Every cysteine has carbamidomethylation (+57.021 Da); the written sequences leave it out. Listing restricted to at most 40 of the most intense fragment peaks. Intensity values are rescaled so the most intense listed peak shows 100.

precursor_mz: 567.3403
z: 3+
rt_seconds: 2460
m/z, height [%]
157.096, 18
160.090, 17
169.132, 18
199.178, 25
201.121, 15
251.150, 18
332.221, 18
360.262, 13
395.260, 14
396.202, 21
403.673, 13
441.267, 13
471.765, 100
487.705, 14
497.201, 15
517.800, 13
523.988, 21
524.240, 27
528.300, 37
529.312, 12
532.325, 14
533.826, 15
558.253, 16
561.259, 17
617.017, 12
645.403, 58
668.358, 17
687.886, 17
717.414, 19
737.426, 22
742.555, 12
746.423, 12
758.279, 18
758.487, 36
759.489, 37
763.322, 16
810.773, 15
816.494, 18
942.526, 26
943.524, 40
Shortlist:
1. HLPLALLPQTLLDQK - favoured, 75%
Annotated peaks: 251.150 is b2, 471.765 is y8++, 528.300 is y9++, 532.325 is b5, 533.826 is b10-H2O++, 645.403 is b6, 668.358 is int(PQTLLD), 717.414 is y6, 758.487 is b7, 942.526 is y8

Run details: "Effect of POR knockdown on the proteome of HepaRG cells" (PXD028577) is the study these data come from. Derived from Homo sapiens. The protease used was trypsin. Run on 6550 iFunnel Q-TOF LC/MS.